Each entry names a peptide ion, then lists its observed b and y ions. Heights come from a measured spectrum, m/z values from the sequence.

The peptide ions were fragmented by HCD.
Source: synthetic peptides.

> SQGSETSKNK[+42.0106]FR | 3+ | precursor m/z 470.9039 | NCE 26
175.119 2 y1
216.098 16 b2
411.235 3 y6++
461.759 8 y7++
492.293 2 y3
526.280 2 y8++
569.796 7 y9++
598.307 100 y10++
606.336 6 y4
662.336 1 y11++
821.463 2 y6
922.510 2 y7

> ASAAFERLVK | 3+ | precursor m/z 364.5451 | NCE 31
147.113 59 y1
159.076 94 b2
230.114 23 b3
246.181 14 y2
322.708 3 y5++
359.265 3 y3
396.242 55 y6++
431.761 85 y7++
467.279 48 y8++
510.795 29 y9++
515.366 20 y4
644.409 52 y5
791.477 100 y6
862.515 76 y7
933.552 5 y8

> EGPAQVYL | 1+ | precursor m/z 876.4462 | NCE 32
187.071 17 b2
284.124 41 b3
295.165 26 y2
355.161 61 b4
483.220 91 b5
522.292 13 y4
582.288 100 b6
745.352 15 b7

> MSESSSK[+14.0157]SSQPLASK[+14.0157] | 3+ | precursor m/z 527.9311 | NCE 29
161.128 1 y1
219.080 11 b2
248.160 2 y2
265.171 5 y5++
319.198 4 y3
348.122 1 b3
432.282 2 y4
487.287 1 y9++
529.334 20 y5
530.803 4 y10++
574.320 12 y11++
617.836 41 y12++
682.357 51 y13++
725.873 100 y14++
744.425 2 y7
831.457 5 y8
925.393 1 b9
1053.452 2 b10

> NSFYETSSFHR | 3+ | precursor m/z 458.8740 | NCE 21
175.119 5 y1
202.082 26 b2
230.127 2 y3++
273.643 4 y4++
312.178 7 y2
317.159 6 y5++
349.151 12 b3
367.683 18 y6++
432.204 30 y7++
512.214 1 b4
513.736 100 y8++
546.278 13 y4
587.270 78 y9++
630.786 34 y10++
633.310 15 y5
641.257 1 b5
734.358 19 y6
863.401 13 y7
1026.464 3 y8